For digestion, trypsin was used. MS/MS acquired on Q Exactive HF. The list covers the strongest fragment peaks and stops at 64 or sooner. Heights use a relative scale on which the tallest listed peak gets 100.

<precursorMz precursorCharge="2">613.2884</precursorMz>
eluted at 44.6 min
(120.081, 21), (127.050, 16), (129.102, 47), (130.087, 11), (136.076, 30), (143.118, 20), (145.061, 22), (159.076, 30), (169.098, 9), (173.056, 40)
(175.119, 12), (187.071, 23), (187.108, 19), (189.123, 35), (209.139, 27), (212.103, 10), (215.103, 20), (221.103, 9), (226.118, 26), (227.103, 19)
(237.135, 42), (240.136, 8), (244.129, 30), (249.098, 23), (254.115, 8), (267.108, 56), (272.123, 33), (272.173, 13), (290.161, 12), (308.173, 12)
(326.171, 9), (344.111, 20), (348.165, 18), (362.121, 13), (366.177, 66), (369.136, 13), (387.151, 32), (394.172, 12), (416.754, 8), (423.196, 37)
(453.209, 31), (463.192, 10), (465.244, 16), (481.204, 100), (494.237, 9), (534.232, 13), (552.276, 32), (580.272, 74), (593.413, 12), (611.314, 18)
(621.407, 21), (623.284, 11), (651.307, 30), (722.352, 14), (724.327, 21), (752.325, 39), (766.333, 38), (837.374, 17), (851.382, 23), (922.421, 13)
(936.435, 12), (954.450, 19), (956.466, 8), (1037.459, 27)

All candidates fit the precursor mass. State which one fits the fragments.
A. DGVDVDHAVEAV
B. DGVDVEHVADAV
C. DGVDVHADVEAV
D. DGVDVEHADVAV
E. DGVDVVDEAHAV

Candidate B: DGVDVEHVADAV. How many b and y ions does each candidate match? 6 for A, 10 for B, 7 for C, 8 for D and 6 for E.

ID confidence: 99%
Marked peaks: 189.123 y(2); 611.314 y(6); 954.450 y(9); 173.056 b(2); 272.123 b(3); 387.151 b(4); 752.325 b(7); 851.382 b(8); 922.421 b(9); 1037.459 b(10); 722.352 y(7)-18; 936.435 y(9)-18; 254.115 b(3)-18; 369.136 b(4)-18; 145.061 a(2); 244.129 a(3); 724.327 a(7); 308.173 int HVA; 348.165 int VEH-18; 366.177 int VEH; 423.196 int HVAD; 465.244 int VEHV; 481.204 int DVEH